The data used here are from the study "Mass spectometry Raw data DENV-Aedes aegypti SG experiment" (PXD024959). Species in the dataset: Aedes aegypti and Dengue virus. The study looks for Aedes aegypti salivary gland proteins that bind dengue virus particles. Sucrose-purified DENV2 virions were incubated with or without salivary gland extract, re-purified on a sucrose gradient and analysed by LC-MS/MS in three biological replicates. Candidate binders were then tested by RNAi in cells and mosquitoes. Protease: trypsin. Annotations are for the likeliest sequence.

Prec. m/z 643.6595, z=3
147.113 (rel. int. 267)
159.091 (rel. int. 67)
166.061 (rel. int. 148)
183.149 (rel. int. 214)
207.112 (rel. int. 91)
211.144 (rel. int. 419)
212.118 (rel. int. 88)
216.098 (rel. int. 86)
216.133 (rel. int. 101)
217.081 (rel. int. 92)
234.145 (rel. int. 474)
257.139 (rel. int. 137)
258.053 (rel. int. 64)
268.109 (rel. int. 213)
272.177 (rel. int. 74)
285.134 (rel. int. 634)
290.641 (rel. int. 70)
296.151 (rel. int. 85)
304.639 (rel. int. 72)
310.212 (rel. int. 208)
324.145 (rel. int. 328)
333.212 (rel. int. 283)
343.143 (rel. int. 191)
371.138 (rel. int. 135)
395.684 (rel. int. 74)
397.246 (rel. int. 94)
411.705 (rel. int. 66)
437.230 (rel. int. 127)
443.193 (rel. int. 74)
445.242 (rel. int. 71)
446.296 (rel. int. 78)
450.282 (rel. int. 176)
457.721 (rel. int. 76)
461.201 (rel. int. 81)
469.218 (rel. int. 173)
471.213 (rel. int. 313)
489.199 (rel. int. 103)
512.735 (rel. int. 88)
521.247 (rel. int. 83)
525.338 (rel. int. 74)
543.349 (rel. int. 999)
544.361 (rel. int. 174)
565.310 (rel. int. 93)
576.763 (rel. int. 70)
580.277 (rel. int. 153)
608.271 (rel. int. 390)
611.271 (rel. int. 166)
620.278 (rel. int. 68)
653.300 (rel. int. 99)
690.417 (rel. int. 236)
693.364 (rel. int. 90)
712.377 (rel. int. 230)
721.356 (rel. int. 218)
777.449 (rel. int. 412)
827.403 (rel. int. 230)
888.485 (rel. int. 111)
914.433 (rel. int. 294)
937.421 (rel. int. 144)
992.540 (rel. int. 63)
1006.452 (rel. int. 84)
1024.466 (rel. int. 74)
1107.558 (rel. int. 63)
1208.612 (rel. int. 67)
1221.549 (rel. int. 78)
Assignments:
147.11 → y1 +K
234.15 → y2 +S
333.21 → y3 +V
446.30 → y4 +L
543.35 → y5 +P
272.18 → y5++
690.42 → y6 +F
777.45 → y7 +S
992.54 → y9 +SQ
1107.56 → y10 +D
1208.61 → y11 +T
285.13 → b2 +FH
471.21 → b3 +W
608.27 → b4 +H
304.64 → b4++
721.36 → b5 +I
411.71 → b6++ +T
937.42 → b7 +D
469.22 → b7++
1024.47 → b8 +S
512.74 → b8++
576.76 → b9++ +Q
620.28 → b10++ +S
216.13 → y2-H2O
525.34 → y5-H2O
888.49 → y8-NH3
1006.45 → b8-H2O
1221.55 → b10-H2O
611.27 → b10-H2O++
257.14 → a2
580.28 → a4
693.36 → a5
183.15 → internal-PL-CO
211.14 → internal-PL
216.10 → internal-SQ
217.08 → internal-TD
296.15 → internal-HW-CO
310.21 → internal-PLV
324.15 → internal-HW
397.25 → internal-PLVS
437.23 → internal-WHI
445.24 → internal-SFPL
461.20 → internal-HWH
159.09 → Imm-W
What it could be:
  FHWHITDSQSFPLVSK (confident)
Mods: none
Theoretical neutral mass: 1927.9581 Da
Precursor mass error: -0.7 ppm
Explained intensity: 75%
Neutral mass: 1927.957 Da